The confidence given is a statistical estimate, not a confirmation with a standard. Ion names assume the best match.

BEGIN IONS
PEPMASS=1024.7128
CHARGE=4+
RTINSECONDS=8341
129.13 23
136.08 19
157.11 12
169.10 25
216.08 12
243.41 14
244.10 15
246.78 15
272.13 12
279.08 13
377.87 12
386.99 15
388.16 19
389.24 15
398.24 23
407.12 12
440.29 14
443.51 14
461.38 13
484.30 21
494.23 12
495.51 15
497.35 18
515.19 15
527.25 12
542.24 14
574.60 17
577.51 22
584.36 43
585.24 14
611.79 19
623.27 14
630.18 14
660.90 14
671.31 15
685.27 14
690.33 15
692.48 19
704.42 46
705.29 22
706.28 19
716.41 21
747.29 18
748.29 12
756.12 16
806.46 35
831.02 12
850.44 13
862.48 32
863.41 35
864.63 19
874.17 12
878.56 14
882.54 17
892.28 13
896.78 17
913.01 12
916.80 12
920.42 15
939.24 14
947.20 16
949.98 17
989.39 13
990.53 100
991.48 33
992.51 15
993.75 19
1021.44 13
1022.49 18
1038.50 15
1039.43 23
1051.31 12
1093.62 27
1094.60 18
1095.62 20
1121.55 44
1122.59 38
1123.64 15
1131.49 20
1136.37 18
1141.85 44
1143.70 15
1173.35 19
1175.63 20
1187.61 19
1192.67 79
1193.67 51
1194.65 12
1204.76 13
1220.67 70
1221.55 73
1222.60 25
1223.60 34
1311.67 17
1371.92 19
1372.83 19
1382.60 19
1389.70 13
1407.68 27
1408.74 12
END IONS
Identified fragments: 389.24 [y3+ +QNK], 806.46 [y7+], 920.42 [y8+ +N], 1021.44 [y9+ +T], 1136.37 [y10+ +D], 1223.60 [y11+ +S], 1407.68 [y13+ +PS], 704.42 [y13++], 398.24 [b3+ +RQI], 243.41 [b4++ +S], 584.36 [b5+ +V], 862.48 [b7+ +YD], 990.53 [b8+ +Q], 1121.55 [b9+ +M], 1220.67 [b10+ +V], 1093.62 [a9+], 1192.67 [a10+], 129.13 [a1+ or y1-H2O+], 136.08 [imm. Y], 585.24 [b5+ M+1], 991.48 [b8+ M+1], 1122.59 [b9+ M+1], 1408.74 [y13+ M+1]
Best candidate: RQISVYDQMVPVIS[Phospho]DEGPNFFADPSSDTNTSNDQNK, probability 0.90; alternatively RQISVYDQMVPVISDEGPNFFADPS[Phospho]SDTNTSNDQNK, probability 0.05
Monoisotopic mass: 4094.7841 Da | Precursor mass error: +9.3 ppm | Intensity explained: 36% | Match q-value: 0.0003 | Measured neutral mass: 4094.822 Da | Order not shown by the fragments: R1-I3, Y6-D7, P11-D23, P24-S25, T30-D33, Q34-K36

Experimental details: Source organism: Saccharomyces cerevisiae. Digestion was done with trypsin. The mass spectrometer was Orbitrap Fusion Lumos. Fragments were measured at unit resolution, so match them within 0.5 m/z.